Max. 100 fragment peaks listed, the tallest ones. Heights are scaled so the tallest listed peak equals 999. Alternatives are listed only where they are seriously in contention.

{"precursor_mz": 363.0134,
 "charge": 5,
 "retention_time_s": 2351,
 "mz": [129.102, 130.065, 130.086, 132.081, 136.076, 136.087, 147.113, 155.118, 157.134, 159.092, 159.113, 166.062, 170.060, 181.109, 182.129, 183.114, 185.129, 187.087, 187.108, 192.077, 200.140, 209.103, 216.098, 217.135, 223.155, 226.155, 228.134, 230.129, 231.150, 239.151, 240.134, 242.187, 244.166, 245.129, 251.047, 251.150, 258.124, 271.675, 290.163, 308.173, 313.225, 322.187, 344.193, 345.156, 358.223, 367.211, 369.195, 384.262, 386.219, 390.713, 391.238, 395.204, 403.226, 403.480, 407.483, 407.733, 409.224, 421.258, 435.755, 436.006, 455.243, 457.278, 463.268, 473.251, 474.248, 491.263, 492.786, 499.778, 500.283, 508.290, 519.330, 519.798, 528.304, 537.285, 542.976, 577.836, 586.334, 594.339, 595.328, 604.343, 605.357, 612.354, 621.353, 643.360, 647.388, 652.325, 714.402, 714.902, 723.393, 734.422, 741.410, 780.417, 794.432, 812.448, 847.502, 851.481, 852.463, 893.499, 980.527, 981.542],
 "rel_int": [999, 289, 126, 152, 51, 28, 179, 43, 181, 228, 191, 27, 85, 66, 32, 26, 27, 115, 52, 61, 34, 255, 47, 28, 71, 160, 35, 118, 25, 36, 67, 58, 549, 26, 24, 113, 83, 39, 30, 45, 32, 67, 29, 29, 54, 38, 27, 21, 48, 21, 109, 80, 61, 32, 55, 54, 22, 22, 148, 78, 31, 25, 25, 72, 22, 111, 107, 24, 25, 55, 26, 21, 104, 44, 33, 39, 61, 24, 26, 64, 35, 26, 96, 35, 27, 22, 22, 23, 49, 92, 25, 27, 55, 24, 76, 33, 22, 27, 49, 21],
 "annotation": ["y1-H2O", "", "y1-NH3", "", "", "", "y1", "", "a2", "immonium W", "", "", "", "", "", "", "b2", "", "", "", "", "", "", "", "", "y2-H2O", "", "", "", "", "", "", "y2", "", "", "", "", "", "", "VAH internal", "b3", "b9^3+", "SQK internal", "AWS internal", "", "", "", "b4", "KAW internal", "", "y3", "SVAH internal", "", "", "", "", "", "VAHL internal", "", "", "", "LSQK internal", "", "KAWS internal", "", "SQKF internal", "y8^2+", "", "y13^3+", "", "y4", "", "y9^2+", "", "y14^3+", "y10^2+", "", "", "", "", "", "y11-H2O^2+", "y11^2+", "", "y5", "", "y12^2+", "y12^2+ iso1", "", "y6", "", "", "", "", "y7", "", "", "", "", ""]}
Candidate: ALKAWSVAHLSQKFPK 75%

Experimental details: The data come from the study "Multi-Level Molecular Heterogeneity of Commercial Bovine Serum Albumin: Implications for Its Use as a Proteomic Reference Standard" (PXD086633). organism=Bos taurus. Sample conditions: material: commercial serum albumin preparation; commercial source: Sigma-Aldrich; extract: reduced, carbamidomethylated, trypsin digest. Proteins were cut into peptides with trypsin. Note that the data were acquired on Q Exactive with HCD fragmentation.